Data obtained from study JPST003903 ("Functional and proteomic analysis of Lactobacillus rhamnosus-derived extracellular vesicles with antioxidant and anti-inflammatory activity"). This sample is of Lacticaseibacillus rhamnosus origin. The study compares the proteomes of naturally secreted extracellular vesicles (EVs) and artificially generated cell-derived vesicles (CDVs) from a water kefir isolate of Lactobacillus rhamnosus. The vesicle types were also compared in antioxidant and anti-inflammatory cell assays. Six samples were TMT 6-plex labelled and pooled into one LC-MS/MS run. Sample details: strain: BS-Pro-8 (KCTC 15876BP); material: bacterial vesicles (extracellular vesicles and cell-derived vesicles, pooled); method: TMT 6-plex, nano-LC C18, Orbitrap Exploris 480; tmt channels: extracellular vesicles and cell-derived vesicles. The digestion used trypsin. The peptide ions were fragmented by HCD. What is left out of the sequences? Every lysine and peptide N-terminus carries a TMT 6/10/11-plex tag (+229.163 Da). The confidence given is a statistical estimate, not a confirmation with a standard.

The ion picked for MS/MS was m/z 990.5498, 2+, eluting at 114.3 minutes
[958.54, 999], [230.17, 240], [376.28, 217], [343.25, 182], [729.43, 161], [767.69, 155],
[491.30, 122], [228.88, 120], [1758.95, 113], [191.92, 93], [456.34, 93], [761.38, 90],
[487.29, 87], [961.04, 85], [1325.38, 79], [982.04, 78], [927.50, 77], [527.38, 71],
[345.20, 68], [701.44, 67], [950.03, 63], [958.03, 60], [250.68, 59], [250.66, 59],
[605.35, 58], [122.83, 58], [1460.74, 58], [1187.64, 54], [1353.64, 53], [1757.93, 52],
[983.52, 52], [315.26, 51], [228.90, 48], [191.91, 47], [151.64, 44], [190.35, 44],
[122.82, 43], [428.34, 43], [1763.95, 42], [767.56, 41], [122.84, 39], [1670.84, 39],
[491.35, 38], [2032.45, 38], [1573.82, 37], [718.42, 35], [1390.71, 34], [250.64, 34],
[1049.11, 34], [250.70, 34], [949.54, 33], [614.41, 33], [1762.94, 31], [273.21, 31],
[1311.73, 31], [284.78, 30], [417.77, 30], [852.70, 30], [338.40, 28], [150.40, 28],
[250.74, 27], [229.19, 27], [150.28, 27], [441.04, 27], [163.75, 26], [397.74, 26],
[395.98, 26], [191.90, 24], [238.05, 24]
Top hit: LIASDM(+15.99)DGTLLNDK
Estimated confidence: 90%
Modifications: oxidation on M6 | Calculated mass: 1979.0651 Da | Error: +10.1 ppm | Intensity explained: 50% | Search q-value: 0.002 | Stretches of unproven order: M6-L10
Fragment ions: precursor-CH4SO^2 958.54; tag ion 230.17; y1 376.28; b1 343.25; b5 729.43; y2 491.30; b2 456.34; b7-CH4SO 927.50; b3 527.38; a5 701.44; y3 605.35; y12-CH4SO 1460.74; a1 315.26; a2 428.34; y13-CH4SO 1573.82; y4 718.42; b4 614.41; b11-CH4SO 1311.73